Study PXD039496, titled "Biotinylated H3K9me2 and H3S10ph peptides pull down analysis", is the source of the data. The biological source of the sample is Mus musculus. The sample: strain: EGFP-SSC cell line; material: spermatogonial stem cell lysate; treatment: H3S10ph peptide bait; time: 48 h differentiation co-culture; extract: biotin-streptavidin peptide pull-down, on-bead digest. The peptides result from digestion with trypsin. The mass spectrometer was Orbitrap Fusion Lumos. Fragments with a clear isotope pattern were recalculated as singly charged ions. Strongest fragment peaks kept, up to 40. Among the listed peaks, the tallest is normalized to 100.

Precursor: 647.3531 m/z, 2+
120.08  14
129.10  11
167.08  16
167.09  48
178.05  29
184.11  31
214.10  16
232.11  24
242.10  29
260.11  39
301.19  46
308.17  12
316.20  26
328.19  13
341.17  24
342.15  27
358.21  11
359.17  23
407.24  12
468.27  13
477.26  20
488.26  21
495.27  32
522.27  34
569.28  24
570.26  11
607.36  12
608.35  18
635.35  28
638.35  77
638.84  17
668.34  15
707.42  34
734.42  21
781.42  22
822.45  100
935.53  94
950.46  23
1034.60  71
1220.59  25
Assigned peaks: 301.19 (y3), 495.27 (y4), 608.35 (y5), 707.42 (y6), 822.45 (y7), 935.53 (y8), 468.27 (y8^2+), 1034.60 (y9), 260.11 (b2), 359.17 (b3), 129.10 (y1-18), 477.26 (y4-18), 242.10 (b2-18), 341.17 (b3-18), 342.15 (b3-17), 569.28 (b5-18), 570.26 (b5-17), 668.34 (b6-18), 781.42 (b7-18), 488.26 (b8-18^2+), 232.11 (a2), 638.35 (precursor-18^2+), 638.84 (precursor-17^2+), 308.17 (internal LH(+57.02)), 328.19 (internal VID), 407.24 (internal VLH(+57.02)), 522.27 (internal DVLH(+57.02))
Shortlist:
1. QMVIDVLH(+57.02)PGK (medium, 75%)
Observed mass: 1292.692 Da